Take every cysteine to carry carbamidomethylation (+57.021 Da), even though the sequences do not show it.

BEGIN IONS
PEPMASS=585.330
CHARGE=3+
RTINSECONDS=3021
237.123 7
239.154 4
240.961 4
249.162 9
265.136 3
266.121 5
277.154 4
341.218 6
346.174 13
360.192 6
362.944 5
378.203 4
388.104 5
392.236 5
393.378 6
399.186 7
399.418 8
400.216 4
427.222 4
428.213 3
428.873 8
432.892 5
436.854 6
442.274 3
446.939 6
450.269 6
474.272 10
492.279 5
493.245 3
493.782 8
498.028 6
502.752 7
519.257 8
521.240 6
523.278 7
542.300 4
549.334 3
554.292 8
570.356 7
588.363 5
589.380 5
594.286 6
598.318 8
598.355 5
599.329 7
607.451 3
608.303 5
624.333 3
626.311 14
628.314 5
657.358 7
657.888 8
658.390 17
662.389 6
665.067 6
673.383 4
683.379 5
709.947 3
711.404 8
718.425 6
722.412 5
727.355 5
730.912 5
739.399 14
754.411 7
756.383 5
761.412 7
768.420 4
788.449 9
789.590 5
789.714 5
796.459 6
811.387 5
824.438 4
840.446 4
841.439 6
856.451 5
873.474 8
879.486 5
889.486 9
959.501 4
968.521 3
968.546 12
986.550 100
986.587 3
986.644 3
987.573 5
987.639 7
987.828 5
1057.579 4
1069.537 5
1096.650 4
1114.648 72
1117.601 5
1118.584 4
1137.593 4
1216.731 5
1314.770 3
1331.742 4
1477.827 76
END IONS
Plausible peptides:
  YIYTVKPTAEGGLITK (0.90)
Modifications: none; Monoisotopic mass: 1752.9662 Da; Bonds covered: 7 of 15; Source protein: Vitellogenin 3, phosvitinless (vtg3, A0A8D0AVN1); Position in protein: 220-235; Observed mass: 1752.968 Da; Residues the ladder does not order: Y1-I2, T4-V5, A9-E10, G11-K16
Peaks accounted for:
- 986.550: y10
- 1477.827: y14
- 1114.648: y11
- 968.546: y10-H2O
- 788.449: y8
- 889.486: y9
- 249.162: a2
- 657.888: y13^2
- 493.782: y10^2
- 570.356: y6-H2O
- 399.186: int PTAE
- 360.192: int IYT-H2O
- 341.218: int GGLI
- 598.355: y12-H2O^2
- 588.363: y6
- 492.279: int YTVK
- 730.912: y14-NH3^2
- 277.154: b2
- 1096.650: y11-H2O
- 768.420: b6
- 378.203: int IYT
- 1314.770: y13

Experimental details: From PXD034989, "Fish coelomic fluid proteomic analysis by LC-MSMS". The sample was digested using trypsin. Measured on timsTOF Pro.